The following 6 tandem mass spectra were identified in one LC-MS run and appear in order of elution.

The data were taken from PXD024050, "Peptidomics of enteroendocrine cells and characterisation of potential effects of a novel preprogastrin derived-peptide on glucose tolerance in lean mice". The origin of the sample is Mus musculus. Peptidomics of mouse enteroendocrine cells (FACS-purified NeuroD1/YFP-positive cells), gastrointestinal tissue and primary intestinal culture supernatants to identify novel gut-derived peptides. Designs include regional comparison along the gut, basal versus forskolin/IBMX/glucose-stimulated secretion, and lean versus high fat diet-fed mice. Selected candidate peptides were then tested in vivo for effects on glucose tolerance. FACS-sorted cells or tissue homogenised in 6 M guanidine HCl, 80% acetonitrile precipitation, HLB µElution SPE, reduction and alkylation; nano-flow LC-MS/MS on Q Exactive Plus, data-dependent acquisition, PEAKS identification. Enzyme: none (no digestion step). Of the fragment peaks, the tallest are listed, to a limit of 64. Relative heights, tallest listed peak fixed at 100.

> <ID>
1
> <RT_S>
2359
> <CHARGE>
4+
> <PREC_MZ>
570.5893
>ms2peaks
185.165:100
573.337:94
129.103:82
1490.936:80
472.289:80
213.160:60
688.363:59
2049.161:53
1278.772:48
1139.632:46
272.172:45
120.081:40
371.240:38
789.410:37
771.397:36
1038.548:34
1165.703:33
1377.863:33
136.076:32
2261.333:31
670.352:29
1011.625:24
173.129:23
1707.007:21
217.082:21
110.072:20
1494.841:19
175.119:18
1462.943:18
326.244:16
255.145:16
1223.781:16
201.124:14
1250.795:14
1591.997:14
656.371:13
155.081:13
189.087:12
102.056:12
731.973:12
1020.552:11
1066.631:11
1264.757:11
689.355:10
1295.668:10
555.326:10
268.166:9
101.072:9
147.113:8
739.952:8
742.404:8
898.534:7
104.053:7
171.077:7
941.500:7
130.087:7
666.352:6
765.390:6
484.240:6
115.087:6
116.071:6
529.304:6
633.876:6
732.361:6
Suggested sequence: LVIVKKGEKDIPGLTDTTVPR [almost certain]
Chemical formula: C102H179N27O31
Mass error: +0.9 ppm
Bond coverage: 10 of 20
Protein: Small ribosomal subunit protein eS6 (Rps6, P62754)
Species: Mus musculus
Residues the ladder does not order: L1-V2, V4-I11, P12-L14
Peaks accounted for: 175.119 is y1; 272.172 is y2; 371.240 is y3; 472.289 is y4; 573.337 is y5; 688.363 is y6; 789.410 is y7; 213.160 is b2; 326.244 is b3; 1223.781 is b11; 1490.936 is b14; 1707.007 is b16; 255.145 is y2-NH3; 555.326 is y5-H2O; 670.352 is y6-H2O; 941.500 is y9-H2O; 2049.161 is y19-H2O; 185.165 is a2; 1462.943 is a14; 155.081 is int. PG; 173.129 is int. TV-CO; 189.087 is int. TD-CO; 201.124 is int. TV; 217.082 is int. TD; 268.166 is int. IPG; 484.240 is int. PGLTD; 102.056 is Imm-E

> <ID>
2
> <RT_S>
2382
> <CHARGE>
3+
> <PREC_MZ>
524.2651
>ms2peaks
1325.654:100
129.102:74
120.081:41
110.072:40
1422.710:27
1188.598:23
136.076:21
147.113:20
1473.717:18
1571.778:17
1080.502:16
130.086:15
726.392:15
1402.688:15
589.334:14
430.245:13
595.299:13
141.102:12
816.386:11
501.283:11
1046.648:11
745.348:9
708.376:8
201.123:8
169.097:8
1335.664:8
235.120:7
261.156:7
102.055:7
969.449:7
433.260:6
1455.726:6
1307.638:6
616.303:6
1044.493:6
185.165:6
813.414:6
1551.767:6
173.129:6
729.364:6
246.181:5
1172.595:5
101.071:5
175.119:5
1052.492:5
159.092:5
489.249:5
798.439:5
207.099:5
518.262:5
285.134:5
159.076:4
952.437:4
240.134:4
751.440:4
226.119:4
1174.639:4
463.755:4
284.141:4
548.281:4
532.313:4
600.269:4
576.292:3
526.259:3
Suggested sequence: PATEKDLAEDAPWK [almost certain]
Chemical formula: C70H107N17O24
Mass error: +3.8 ppm
Bond coverage: 10 of 13
Protein: Filamin-A (Flna, Q8BTM8)
Species: Mus musculus
Residues the ladder does not order: T3-E4, D6-L7, P12-W13
Peaks accounted for: 147.113 is y1; 430.245 is y3; 501.283 is y4; 616.303 is y5; 745.348 is y6; 816.386 is y7; 1044.493 is y9; 1172.595 is y10; 1402.688 is y12; 1473.717 is y13; 169.097 is b2; 129.102 is y1-H2O; 130.086 is y1-NH3; 1455.726 is y13-H2O; 1052.492 is b10-H2O; 141.102 is a2; 518.262 is prec-H2O 3+; 102.055 is Imm-E; 159.092 is Imm-W

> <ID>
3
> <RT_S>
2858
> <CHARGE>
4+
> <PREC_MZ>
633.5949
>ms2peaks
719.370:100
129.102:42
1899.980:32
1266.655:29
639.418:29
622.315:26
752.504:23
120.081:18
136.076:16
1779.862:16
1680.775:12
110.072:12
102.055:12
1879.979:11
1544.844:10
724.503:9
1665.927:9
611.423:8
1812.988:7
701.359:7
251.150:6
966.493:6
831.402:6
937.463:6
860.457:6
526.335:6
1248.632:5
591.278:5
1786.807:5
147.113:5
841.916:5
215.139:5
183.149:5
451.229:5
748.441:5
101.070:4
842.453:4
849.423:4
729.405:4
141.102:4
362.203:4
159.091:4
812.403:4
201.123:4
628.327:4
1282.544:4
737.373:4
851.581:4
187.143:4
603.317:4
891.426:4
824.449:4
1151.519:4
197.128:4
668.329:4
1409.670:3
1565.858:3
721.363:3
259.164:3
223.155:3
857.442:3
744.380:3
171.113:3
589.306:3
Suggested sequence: LGVKQLIVGVNKMDSTEPPYSQK [almost certain]
Chemical formula: C112H187N29O35S
Mass error: +1.6 ppm
Bond coverage: 12 of 22
Protein: Elongation factor 1-alpha 1 (Eef1a1, P10126)
Species: Mus musculus
Residues the ladder does not order: L1-G2, V3-Q5, G9-K12, S15-E17, P19-Y20, S21-Q22
Peaks accounted for: 147.113 is y1; 362.203 is y3; 622.315 is y5; 719.370 is y6; 1151.519 is y10; 1282.544 is y11; 1680.775 is y15; 1779.862 is y16; 171.113 is b2; 526.335 is b5; 639.418 is b6; 752.504 is b7; 851.581 is b8; 748.441 is b14 2+; 1812.988 is b17; 129.102 is y1-H2O; 701.359 is y6-H2O; 1565.858 is b15-NH3; 1665.927 is b16-H2O; 611.423 is a6; 724.503 is a7; 101.070 is Imm-Q; 102.055 is Imm-E; 136.076 is Imm-Y

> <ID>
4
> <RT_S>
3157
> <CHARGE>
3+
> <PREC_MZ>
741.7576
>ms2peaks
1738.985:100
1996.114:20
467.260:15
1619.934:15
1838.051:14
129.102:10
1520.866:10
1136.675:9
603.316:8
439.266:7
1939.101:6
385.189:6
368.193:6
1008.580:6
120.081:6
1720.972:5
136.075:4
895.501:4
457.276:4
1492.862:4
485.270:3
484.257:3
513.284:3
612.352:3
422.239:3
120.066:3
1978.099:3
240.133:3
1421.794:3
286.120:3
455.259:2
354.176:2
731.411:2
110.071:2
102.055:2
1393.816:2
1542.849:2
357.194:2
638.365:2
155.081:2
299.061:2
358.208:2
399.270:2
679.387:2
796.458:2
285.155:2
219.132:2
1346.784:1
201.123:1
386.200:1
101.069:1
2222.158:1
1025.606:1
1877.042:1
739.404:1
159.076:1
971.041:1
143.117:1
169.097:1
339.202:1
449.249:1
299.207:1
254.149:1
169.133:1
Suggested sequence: GGIGTVPVGRVETGVLKPGMVVT [almost certain]
Chemical formula: C98H171N27O29S
Mass error: +2.4 ppm
Bond coverage: 10 of 22
Protein: Elongation factor 1-alpha 1 (Eef1a1, P10126)
Species: Mus musculus
Residues the ladder does not order: G1-I3, P7-V8, G9-L16, P18-G19, M20-V21
Peaks accounted for: 120.066 is y1; 219.132 is y2; 449.249 is y4; 603.316 is y6; 731.411 is y7; 1542.849 is y15; 1738.985 is y17; 1838.051 is y18; 1939.101 is y19; 1996.114 is y20; 285.155 is b4; 386.200 is b5; 485.270 is b6; 1492.862 is b16; 102.055 is y1-H2O; 201.123 is y2-H2O; 1720.972 is y17-H2O; 1978.099 is y20-H2O; 368.193 is b5-H2O; 467.260 is b6-H2O; 358.208 is a5; 457.276 is a6; 155.081 is int. PG; 159.076 is int. GT; 254.149 is int. PVG; 286.120 is int. PGM; 385.189 is int. PGMV; 484.257 is int. PGMVV; 638.365 is int. PVGRVE

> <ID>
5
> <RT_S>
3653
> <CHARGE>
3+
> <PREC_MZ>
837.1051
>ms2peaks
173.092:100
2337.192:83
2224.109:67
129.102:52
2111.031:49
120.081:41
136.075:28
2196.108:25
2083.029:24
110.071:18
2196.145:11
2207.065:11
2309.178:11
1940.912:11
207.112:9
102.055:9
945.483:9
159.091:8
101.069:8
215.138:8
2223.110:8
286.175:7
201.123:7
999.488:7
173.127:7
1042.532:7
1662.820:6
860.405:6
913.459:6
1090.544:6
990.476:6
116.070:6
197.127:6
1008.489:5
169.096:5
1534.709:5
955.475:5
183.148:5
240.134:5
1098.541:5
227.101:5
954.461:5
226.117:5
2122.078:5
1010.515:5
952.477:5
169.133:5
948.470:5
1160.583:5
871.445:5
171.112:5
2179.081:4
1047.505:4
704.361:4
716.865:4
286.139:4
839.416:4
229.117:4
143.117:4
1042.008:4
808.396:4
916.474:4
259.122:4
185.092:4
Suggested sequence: ISKEEAMRWFQQKYDGIILPG [highly likely]
Chemical formula: C115H177N29O32S
Mass error: +4.0 ppm
Bond coverage: 9 of 20
Protein: Large ribosomal subunit protein uL5 (Rpl11, Q9CXW4)
Species: Mus musculus
Residues the ladder does not order: I1-S2, K3-R8, W9-K13, P20-G21
Peaks accounted for: 173.092 is y2; 286.175 is y3; 2309.178 is y19; 201.123 is b2; 945.483 is b8; 1662.820 is b13; 913.459 is b14 2+; 1940.912 is b15; 999.488 is b16 2+; 2111.031 is b17; 2224.109 is b18; 2337.192 is b19; 990.476 is b16-H2O 2+; 1047.505 is b17-NH3 2+; 2207.065 is b18-NH3; 1160.583 is b19-NH3 2+; 173.127 is a2; 2083.029 is a17; 2196.108 is a18; 143.117 is int. GI-CO; 171.112 is int. GI; 286.139 is int. DGI; 101.069 is Imm-Q; 102.055 is Imm-E; 120.081 is Imm-F; 136.075 is Imm-Y; 159.091 is Imm-W

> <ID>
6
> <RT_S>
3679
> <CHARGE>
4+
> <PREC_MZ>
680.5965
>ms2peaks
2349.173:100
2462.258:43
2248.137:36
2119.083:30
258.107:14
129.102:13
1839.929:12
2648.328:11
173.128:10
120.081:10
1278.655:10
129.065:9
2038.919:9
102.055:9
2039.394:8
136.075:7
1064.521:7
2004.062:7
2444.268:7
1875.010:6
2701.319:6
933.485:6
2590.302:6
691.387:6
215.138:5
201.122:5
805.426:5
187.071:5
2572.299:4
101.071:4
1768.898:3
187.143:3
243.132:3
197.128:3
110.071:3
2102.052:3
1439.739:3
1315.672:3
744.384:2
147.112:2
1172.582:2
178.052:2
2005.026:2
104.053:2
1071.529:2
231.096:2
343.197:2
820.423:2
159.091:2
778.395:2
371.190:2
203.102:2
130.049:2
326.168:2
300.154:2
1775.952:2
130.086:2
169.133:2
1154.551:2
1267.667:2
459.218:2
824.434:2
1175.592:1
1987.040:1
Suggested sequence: AGELTEDEVERVITIMQNPRQYK [almost certain]
Chemical formula: C116H191N33O40S
Mass error: -2.9 ppm
Bond coverage: 15 of 22
Residues the ladder does not order: E10-I13, T14-I15, P19-Y22
Peaks accounted for: 147.112 is y1; 691.387 is y5; 805.426 is y6; 933.485 is y7; 1064.521 is y8; 1278.655 is y10; 1775.952 is y14; 1875.010 is y15; 2004.062 is y16; 2119.083 is y17; 2248.137 is y18; 2349.173 is y19; 2462.258 is y20; 2648.328 is y22; 129.065 is b2; 258.107 is b3; 371.190 is b4; 129.102 is y1-H2O; 130.086 is y1-NH3; 1987.040 is y16-NH3; 2102.052 is y17-NH3; 2444.268 is y20-H2O; 101.071 is a2; 343.197 is a4; 187.071 is int. GE; 187.143 is int. LT-CO; 197.128 is int. LT-H2O; 203.102 is int. TE-CO; 215.138 is int. LT; 231.096 is int. TE; 243.132 is int. EL; 300.154 is int. GEL; 102.055 is Imm-E; 104.053 is Imm-M; 136.075 is Imm-Y